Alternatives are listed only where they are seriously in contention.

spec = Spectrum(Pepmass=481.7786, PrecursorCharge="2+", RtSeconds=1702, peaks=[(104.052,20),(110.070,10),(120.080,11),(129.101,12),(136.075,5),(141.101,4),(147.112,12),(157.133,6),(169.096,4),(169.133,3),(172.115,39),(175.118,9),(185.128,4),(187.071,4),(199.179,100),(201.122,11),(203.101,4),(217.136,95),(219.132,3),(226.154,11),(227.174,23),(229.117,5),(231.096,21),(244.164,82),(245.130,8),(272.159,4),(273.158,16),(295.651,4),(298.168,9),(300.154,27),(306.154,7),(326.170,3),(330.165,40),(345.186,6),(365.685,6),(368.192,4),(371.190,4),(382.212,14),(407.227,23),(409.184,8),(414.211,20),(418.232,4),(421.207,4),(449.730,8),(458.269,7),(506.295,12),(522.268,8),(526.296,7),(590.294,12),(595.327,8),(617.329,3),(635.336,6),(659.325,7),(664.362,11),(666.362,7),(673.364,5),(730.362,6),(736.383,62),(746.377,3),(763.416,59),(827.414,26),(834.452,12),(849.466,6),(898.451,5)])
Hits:
1. LITEVYPK (99%)
Modifications: none
Formula: C46H75N9O13
Share of listed intensity explained: 40%
Bond coverage: 7 of 7
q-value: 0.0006
Protein match: Nicotinamide phosphoribosyltransferase (Fjoh_0745, A5FLZ1)
Protein positions: 258-265
Organism: Flavobacterium johnsoniae
Precursor neutral mass: 961.543 Da
Stretches of unproven order: none
Fragment assignments:
mz,ion
147.112,y(1)
244.164,y(2)
407.227,y(3)
506.295,y(4)
635.336,y(5)
736.383,y(6)
849.466,y(7)
227.174,b(2)
129.101,y(1)-H2O
226.154,y(2)-H2O
617.329,y(5)-H2O
199.179,a(2)
330.165,int. TEV
136.075,imm Y
Further peaks fit a co-eluting peptide: MIADIAPAHISM[Oxidation]R, charge 3, m/z 481.24; its peaks: y(1) 175.118, b(2) 245.130, y(3) 409.184, y(4) 522.268, y(5) 659.325, y(6) 730.362, y(7) 827.414, y(8) 898.451

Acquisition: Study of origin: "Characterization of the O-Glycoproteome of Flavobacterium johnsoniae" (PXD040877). Derived from Flavobacterium johnsoniae UW101. Recorded for this sample: strain: UW101; material: soluble fraction; extract: SDS-PAGE gel bands, trypsin digest. Proteins were digested with trypsin. Acquisition instrument: Orbitrap Fusion Lumos.